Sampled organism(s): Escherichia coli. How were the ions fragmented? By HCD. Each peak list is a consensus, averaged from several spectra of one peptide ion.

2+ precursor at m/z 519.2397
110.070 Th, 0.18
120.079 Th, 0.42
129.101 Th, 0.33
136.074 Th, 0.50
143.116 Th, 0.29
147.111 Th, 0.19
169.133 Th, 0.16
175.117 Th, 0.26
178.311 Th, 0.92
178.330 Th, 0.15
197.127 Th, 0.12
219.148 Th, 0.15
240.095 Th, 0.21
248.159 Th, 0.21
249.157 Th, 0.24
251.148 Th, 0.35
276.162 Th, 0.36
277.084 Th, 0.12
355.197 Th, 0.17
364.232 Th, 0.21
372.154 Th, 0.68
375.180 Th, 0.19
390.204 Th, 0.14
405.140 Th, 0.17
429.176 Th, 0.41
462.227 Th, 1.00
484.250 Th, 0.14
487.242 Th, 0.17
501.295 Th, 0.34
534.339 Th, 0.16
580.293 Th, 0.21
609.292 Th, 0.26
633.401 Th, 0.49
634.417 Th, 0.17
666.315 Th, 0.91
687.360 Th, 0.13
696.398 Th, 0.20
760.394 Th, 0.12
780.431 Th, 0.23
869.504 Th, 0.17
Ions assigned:
y1+ 175.12
y2+ 276.16
y4+ 462.23
y5+ 609.29
y6+ 666.32
b3+ 372.15
b4+ 429.18
a2+ 197.13
p-CH4SO++ 487.24
immonium F 120.08
Best hit: Q(-17.03)LM(+15.99)GFGETR, 0.99
PTMs: cyclisation to pyroglutamate on Q1 and oxidation on M3
Chemical formula: C44H68N12O15S
Calculated mass: 1036.4648 Da
Intensity explained: 39%
Bonds covered: 5 of 8
Protein's organism: Escherichia coli
Order taken from the database: Q1-M3, G6-E7